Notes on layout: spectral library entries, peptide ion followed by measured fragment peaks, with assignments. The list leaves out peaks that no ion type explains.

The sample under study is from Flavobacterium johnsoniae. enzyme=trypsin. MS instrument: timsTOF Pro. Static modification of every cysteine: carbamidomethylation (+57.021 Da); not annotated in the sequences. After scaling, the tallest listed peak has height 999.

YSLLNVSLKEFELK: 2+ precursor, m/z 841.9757
346.173 39 b3-H2O;
477.266 23 b4;
536.301 51 y4;
574.285 11 b5-NH3;
591.304 10 b5;
660.384 40 y11²⁺;
665.349 28 y5;
690.383 12 b6;
768.916 16 b13²⁺;
906.523 19 y7;
993.551 43 y8;
1092.634 22 y9;
1206.674 43 y10;
1682.936 999 p
Confidence in the match: 99%

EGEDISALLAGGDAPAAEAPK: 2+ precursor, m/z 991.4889
244.164 51 y2;
413.129 71 b4-H2O;
431.139 67 b4;
444.247 67 y4;
516.229 169 a5;
526.216 55 b5-H2O;
544.223 363 b5;
631.256 144 b6;
674.301 52 a7;
683.372 227 y7;
684.287 84 b7-H2O;
702.294 368 b7;
797.367 109 b8-H2O;
815.376 395 b8;
900.470 107 a9;
910.444 86 b9-H2O;
926.456 102 y10;
928.466 296 b9;
983.484 620 y11;
999.499 185 b10;
1054.513 644 y12;
1167.598 308 y13;
1981.968 999 p
Confidence in the match: 99%

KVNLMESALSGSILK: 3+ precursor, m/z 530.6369
260.195 138 y2;
327.202 66 VNL internal;
401.704 47 b7²⁺;
429.757 52 y9-NH3²⁺;
437.228 53 b8²⁺;
438.261 47 y9²⁺;
455.289 84 b4;
460.314 137 y4;
517.337 231 y5;
586.338 322 b5;
604.367 999 y6;
699.443 57 y7-H2O;
715.378 177 b6;
717.452 358 y7;
784.399 291 b7-H2O;
788.484 175 y8;
802.419 51 b7;
855.434 110 b8-H2O;
873.449 297 b8;
875.523 189 y9;
1004.558 137 y10
Confidence in the match: 99%

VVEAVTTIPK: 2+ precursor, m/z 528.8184
244.165 227 y2;
328.183 146 b3;
357.251 45 y3;
458.305 146 y4;
559.344 467 y5;
658.415 204 y6;
729.448 336 y7;
840.487 39 y8-H2O;
858.495 999 y8
Confidence in the match: 99%

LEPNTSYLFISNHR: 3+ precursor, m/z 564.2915
313.152 189 PNT internal;
387.206 77 y6²⁺;
409.200 84 y3-NH3;
426.223 53 y3;
483.582 130 y12³⁺;
496.227 63 y4-NH3;
513.254 608 y4;
610.811 65 y10-NH3²⁺;
619.329 82 y10²⁺;
626.340 560 y5;
716.365 98 y12-NH3²⁺;
773.403 353 y6;
1049.549 94 y8;
1050.555 98 y8 iso1;
1136.591 212 y9;
1351.680 464 y11;
1448.723 999 y12
Confidence in the match: 99%